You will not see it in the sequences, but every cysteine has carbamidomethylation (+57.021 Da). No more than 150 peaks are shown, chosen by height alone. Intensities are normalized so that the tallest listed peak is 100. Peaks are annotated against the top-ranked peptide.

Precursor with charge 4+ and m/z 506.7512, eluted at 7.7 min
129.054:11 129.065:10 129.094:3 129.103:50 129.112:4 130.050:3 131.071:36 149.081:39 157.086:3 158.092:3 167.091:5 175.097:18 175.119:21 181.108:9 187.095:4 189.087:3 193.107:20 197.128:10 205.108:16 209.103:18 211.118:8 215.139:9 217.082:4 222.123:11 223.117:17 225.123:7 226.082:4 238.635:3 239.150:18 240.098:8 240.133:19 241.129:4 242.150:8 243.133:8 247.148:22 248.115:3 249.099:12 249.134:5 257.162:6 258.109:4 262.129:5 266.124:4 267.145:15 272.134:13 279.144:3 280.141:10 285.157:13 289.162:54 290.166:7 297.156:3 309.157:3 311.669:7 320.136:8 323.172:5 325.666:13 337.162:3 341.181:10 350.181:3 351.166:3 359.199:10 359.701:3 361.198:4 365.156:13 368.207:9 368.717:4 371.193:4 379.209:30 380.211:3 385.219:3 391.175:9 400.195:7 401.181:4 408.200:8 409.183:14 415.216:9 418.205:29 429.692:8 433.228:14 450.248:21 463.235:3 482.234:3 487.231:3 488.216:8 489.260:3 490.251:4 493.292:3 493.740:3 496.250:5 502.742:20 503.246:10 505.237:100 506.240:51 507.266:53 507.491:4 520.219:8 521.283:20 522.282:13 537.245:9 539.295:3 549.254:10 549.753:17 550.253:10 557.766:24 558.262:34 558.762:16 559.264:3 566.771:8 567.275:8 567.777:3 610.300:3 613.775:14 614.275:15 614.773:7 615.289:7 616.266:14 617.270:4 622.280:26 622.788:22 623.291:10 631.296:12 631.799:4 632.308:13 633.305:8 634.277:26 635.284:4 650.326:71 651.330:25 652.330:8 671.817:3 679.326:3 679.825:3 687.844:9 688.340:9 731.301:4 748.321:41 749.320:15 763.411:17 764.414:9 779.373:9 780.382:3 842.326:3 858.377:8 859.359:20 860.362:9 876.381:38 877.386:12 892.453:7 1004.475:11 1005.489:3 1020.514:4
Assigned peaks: [(175.119, "y1+ +R"), (289.162, "y2+ +N"), (418.205, "y3+ +E"), (634.277, "y5+ +ES"), (748.321, "y6+ +N"), (876.381, "y7+ +Q"), (1004.475, "y8+ +K"), (502.742, "y8++"), (566.771, "y9++ +Q"), (631.296, "y10++ +E"), (242.150, "b2+ +LQ"), (379.209, "b3+ +H"), (450.248, "b4+ +A"), (521.283, "b5+ +A"), (650.326, "b6+ +E"), (325.666, "b6++"), (763.411, "b7+ +L"), (892.453, "b8+ +E"), (1020.514, "b9+ +Q"), (158.092, "y1-NH3+"), (272.134, "y2-NH3+"), (400.195, "y3-H2O+"), (401.181, "y3-NH3+"), (487.231, "y4-H2O+"), (616.266, "y5-H2O+"), (731.301, "y6-NH3+"), (858.377, "y7-H2O+"), (859.359, "y7-NH3+"), (429.692, "y7-H2O++"), (493.740, "y8-H2O++"), (557.766, "y9-H2O++"), (558.262, "y9-NH3++"), (679.326, "y11-NH3++"), (225.123, "b2-NH3+"), (361.198, "b3-H2O+"), (493.292, "a5+"), (181.108, "int. HA-CO"), (189.087, "int. ES-CO"), (209.103, "int. HA"), (215.139, "int. EL-CO"), (217.082, "int. ES"), (240.098, "int. EQ-H2O"), (243.133, "int. EL"), (257.162, "int. QK"), (258.109, "int. EQ"), (266.124, "int. QH"), (280.141, "int. HAA"), (337.162, "int. QHA"), (371.193, "int. LEQ"), (385.219, "int. QKQ"), (408.200, "int. QHAA"), (409.183, "int. HAAE"), (129.112, "imm. R"), (290.166, "y2+ M+1"), (380.211, "b3+ M+1"), (503.246, "y8++ M+1"), (522.282, "b5+ M+1"), (558.762, "y9-NH3++ M+1"), (559.264, "y9-NH3++ M+2"), (567.275, "y9++ M+1"), (567.777, "y9++ M+2"), (617.270, "y5-H2O+ M+1"), (631.799, "y10++ M+1"), (635.284, "y5+ M+1"), (651.330, "b6+ M+1"), (652.330, "b6+ M+2"), (679.825, "y11-NH3++ M+1"), (749.320, "y6+ M+1"), (764.414, "b7+ M+1"), (860.362, "y7-NH3+ M+1"), (877.386, "y7+ M+1")]
Top candidate: LQHAAELEQKQNESENR (confidence 99%)
Elemental formula: C82H134N28O32 | Precursor error: +1.9 ppm | Share of listed intensity explained: 48% | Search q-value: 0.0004 | Source protein: Inositol 1,4,5-trisphosphate-gated calcium channel ITPR2 (Itpr2, Q9Z329) | Protein positions: 92-108

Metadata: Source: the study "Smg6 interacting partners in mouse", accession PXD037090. The material is from Mus musculus. Adult mouse testis lysate in nondenaturing buffer; IP with anti-SMG6, anti-SMG7 or rabbit IgG on Dynabeads Protein G; washed; nanoLC (C18, 30 min gradient) Orbitrap MS with HCD data-dependent acquisition. The proteins had been digested by trypsin. Fragmentation: HCD; instrument: LTQ Orbitrap Elite.